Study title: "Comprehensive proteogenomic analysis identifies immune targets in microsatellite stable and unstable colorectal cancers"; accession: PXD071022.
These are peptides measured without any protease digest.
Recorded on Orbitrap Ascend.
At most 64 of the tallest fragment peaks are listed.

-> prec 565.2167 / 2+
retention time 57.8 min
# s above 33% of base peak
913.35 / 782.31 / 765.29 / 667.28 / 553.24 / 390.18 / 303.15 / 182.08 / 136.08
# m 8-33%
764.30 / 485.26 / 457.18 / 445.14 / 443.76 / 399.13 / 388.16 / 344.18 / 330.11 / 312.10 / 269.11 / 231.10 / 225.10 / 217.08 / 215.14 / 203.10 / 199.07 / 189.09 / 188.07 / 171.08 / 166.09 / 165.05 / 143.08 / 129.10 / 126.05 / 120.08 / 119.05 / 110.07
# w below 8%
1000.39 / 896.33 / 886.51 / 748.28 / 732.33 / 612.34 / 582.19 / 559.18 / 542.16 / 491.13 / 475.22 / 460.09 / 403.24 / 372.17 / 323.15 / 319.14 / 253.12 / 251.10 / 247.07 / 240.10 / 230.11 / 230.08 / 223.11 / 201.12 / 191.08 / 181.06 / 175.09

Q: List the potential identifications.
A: ESMDNYSHF
Chance of being right: 99%

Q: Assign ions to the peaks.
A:
y1 +F: 166.09
y2 +H: 303.15
y3 +S: 390.18
y4 +Y: 553.24
y5 +N: 667.28
y6 +D: 782.31
y7 +M: 913.35
y7(2+): 457.18
y8 +S: 1000.39
b2 +ES: 217.08
y3-H2O: 372.17
y6-H2O: 764.30
y6-NH3: 765.29
y7-NH3: 896.33
b2-H2O: 199.07
b3-H2O: 330.11
b4-H2O: 445.14
b5-H2O: 559.18
a2: 189.09
internal-YS-CO: 223.11
internal-SH: 225.10
internal-DN: 230.08
internal-MD: 247.07
internal-YS: 251.10
internal-YSH: 388.16
H immonium: 110.07
F immonium: 120.08
Y immonium: 136.08

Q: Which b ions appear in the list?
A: b2.

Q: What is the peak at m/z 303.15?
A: m/z 303.15 is due to y2, that is, the last 2 residues (HF), charge 1+.

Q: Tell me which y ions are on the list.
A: y1, y2, y3, y4, y5, y6, y7 and y8.